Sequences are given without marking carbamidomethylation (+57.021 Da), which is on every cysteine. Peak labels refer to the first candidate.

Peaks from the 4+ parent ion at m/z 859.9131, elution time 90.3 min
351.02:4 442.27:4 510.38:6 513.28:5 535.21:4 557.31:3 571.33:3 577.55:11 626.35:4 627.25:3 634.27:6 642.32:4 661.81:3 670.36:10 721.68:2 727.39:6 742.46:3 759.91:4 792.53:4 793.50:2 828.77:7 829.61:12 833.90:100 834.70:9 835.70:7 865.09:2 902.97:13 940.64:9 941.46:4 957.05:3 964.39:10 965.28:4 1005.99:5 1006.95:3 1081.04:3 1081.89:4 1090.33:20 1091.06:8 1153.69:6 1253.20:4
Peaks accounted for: no assignments
Suggested sequence: not identified

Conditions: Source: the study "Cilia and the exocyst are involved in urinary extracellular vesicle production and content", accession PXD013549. The origin of the sample is Canis lupus familiaris. Experimental condition: strain: MDCK; material: extracellular vesicles from conditioned medium; medium: MEM with 5% exosome-depleted FBS; extract: ultracentrifugation pellet, tryptic digest. Digested with trypsin. Which instrument? LTQ Orbitrap Elite. Low-resolution MS/MS; allow 0.5 m/z on fragment masses.